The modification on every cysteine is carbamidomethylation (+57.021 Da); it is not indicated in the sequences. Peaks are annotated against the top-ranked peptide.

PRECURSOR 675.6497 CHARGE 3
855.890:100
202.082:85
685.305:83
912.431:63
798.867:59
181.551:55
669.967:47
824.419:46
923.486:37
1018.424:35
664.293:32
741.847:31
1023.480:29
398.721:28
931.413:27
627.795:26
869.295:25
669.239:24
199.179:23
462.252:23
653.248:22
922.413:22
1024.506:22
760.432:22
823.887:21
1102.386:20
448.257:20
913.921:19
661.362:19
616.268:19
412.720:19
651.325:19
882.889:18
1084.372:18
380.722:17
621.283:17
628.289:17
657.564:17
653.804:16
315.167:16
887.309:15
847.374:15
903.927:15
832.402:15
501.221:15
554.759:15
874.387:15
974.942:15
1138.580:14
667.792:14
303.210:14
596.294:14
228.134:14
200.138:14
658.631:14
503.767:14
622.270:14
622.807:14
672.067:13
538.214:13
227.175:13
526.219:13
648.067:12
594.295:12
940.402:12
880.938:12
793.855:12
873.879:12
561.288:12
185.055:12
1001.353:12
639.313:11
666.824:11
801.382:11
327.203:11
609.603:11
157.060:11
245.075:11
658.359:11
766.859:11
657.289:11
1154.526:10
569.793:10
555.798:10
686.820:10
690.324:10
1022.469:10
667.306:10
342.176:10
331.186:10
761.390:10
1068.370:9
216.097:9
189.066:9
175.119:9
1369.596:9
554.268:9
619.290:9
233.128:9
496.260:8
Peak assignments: 175.119 y1 | 303.210 y2 | 761.390 y6 | 832.402 y7 | 627.795 y10++ | 1369.596 y11 | 685.305 y11++ | 741.847 y12++ | 798.867 y13++ | 855.890 y14++ | 912.431 y15++ | 202.082 b2 | 315.167 b3 | 823.887 y14-CH4SO++ | 847.374 y14-NH3++ | 903.927 y15-NH3++ | 185.055 b2-NH3 | 526.219 b5-NH3 | 639.313 b6-NH3 | 669.967 p-NH3+++ | 342.176 internal-NLN
ID: SNLNNIDFQM[Oxidation]AAEEEKR (confidence 99%)
Mods: oxidation on M10
Monoisotopic mass: 2023.9269 Da
Mass error: +0.2 ppm
Bonds covered: 10 of 16
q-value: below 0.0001
Protein match: Adenylosuccinate lyase (Adsl, P54822)
Protein's organism: Mus musculus
Observed mass: 2023.927 Da

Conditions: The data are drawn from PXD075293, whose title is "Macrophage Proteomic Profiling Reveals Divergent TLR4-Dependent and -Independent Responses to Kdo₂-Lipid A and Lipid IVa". Taxonomy: Mus musculus. Urea lysis, TCEP reduction, iodoacetamide alkylation, overnight trypsin digestion, C18 ZipTip desalting; nano-LC C18 50 cm column, 190 min gradient, Orbitrap Fusion Eclipse, positive mode, data-dependent HCD, label-free. Experimental condition: strain: immortalized bone-marrow-derived macrophages (iBMDM); material: cells; genotype: wild type; treatment: Pam3CSK4 priming then transfected Kdo2-lipid A (double stimulation); time: 6 h priming then 24 h transfection. The digest was prepared with trypsin. Fragmentation by HCD.